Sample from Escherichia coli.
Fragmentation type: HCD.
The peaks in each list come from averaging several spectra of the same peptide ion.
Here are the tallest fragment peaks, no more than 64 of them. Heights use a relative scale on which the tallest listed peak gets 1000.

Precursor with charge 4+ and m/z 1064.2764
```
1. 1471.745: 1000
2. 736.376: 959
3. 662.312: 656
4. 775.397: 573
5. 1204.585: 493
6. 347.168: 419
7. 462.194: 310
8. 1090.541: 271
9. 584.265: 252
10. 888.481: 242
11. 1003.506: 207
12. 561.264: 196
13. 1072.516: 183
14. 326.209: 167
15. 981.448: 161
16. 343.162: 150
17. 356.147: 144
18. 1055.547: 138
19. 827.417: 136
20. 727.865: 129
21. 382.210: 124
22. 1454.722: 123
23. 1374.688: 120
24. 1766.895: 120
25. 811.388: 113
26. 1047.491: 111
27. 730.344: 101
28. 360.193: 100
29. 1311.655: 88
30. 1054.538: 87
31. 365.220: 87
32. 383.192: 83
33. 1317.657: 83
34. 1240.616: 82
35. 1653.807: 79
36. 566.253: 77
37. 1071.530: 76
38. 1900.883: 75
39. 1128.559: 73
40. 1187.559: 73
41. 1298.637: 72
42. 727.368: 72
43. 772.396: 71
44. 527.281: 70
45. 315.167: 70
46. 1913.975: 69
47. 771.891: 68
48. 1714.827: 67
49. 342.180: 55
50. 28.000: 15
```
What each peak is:
m/z 347.168: y3
m/z 462.194: y4
m/z 561.264: y5
m/z 662.312: y6
m/z 775.397: y7
m/z 888.481: y8
m/z 1003.506: y9
m/z 1090.541: y10
m/z 1204.585: y11
m/z 1317.657: y12
m/z 1374.688: y13
m/z 1471.745: y14
m/z 736.376: y14++
m/z 771.891: y15++
m/z 1714.827: y17
m/z 1900.883: y19
m/z 343.162: b3
m/z 811.388: b7
m/z 1653.807: b15
m/z 827.417: b15++
m/z 1766.895: b16
m/z 1913.975: b17
m/z 1071.530: b20++
m/z 1187.559: y11-NH3
m/z 1454.722: y14-NH3
m/z 727.368: y14-H2O++
m/z 727.865: y14-NH3++
m/z 315.167: a3
m/z 342.180: int. NGGL
m/z 356.147: int. PEE
m/z 382.210: int. PGIN
m/z 383.192: int. PVAD
m/z 584.265: int. PGINSD
m/z 730.344: int. PEELNF
m/z 772.396: y15++ isotope
Shortlist:
* DNLPEELNFKPVADAIFNGGLVGEN[Deamidated]GAPGINSDIITVDGDR (fair, 80%)
* DNLPEELNFKPVADAIFN[Deamidated]GGLVGENGAPGINSDIITVDGDR (speculative, 15%)
Localization is not certain.
Source protein: Periplasmic chaperone PpiD (ppiD, P0ADY1)
Protein positions: 422-462